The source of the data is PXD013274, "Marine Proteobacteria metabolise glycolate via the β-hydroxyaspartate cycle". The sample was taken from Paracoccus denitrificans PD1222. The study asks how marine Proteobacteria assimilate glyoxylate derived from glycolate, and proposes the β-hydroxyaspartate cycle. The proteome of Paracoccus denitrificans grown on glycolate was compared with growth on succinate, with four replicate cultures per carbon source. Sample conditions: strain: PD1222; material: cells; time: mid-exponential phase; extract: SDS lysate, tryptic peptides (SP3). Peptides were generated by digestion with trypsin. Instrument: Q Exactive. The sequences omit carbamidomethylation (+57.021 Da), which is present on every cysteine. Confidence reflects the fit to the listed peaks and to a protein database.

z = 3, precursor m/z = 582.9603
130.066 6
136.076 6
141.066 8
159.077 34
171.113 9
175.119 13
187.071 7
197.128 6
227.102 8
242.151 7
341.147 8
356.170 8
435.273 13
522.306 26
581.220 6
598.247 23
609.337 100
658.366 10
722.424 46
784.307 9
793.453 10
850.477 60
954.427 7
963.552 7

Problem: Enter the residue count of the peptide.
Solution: The peptide is 17 residues long.

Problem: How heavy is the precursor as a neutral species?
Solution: Evaluating 3 × (m/z − 1.00728) gives 1745.859 Da.

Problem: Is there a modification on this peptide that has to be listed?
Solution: None.

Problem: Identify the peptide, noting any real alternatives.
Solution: DAPENEGALGAISSFLR
Probability: 0.99

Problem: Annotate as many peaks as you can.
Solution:
159.077,a2
171.113,internal LG
175.119,y1
187.071,b2
227.102,internal PE
242.151,internal GAL
341.147,internal PEN
435.273,y3
522.306,y4
598.247,internal PENEGA
609.337,y5
722.424,y6
784.307,b8
793.453,y7
850.477,y8
954.427,b10
963.552,y9